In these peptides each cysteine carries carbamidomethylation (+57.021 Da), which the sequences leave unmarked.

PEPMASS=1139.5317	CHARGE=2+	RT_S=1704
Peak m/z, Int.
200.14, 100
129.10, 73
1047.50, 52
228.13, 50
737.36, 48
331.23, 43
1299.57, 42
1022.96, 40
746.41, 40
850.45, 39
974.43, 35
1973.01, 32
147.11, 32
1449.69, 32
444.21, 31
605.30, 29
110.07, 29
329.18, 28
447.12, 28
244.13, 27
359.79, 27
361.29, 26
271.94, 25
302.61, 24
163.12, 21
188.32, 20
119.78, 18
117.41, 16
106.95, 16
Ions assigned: 147.11 (y(1)), 331.23 (y(3)), 746.41 (y(7)), 1047.50 (y(10)), 1299.57 (y(12)), 228.13 (b(2)), 329.18 (b(3)), 444.21 (b(4)), 737.36 (b(7)), 850.45 (b(8)), 974.43 (b(18)++), 129.10 (y(1)-H2O), 200.14 (a(2)), 244.13 (int. DK), 110.07 (Imm-H)
Peptide call: NITDVGHLEHDADDGDDKIAK (prob. 0.99)
Modified residues: none
Elemental formula: C94H148N28O38
Organism: Prevotella intermedia
Stretches of unproven order: N1-I2, V5-H7, H10-D11, A12-D14, G15-K18, I19-A20

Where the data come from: The sample analysed here came from Prevotella intermedia ATCC 25611 = DSM 20706. Conditions of this sample: strain: ATCC 25611; medium: brain-heart infusion and tryptic soy broth with hemin, vitamin K and cysteine; time: 24 h growth. Digestion protease: trypsin. Instrument: Orbitrap Fusion Lumos.